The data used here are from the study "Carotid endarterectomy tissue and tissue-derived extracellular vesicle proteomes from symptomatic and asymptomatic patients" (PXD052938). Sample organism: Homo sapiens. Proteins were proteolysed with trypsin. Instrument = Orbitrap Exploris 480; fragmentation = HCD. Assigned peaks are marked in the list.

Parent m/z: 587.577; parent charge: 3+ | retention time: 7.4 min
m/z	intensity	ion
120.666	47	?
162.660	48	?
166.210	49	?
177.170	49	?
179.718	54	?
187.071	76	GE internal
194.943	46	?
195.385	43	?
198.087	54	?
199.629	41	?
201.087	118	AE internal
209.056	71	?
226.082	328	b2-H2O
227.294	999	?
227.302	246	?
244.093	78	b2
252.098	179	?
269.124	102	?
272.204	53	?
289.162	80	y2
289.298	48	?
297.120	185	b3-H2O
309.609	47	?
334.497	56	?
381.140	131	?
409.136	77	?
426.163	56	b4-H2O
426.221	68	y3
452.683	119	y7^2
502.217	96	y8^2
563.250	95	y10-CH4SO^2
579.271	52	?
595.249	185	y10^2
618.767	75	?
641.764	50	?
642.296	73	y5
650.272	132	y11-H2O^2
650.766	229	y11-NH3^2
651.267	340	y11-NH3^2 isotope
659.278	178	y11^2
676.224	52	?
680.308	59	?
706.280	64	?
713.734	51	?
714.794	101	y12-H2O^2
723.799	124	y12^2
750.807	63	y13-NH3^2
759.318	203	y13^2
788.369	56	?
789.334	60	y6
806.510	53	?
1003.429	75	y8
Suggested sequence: ENAEQGEVDM[Oxidation]ESHRN 99%
Chemical formula: C67H105N23O31S
Calculated mass: 1759.7068 Da
Matched intensity: 51%
Backbone bonds with an ion: 10 of 14
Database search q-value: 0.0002
Species: Homo sapiens
Measured neutral mass: 1759.709 Da
Peptide ends: one end was not made by the enzyme
Order not fixed by the main ion series: E1-N2, G6-E7, E11-S12, R14-N15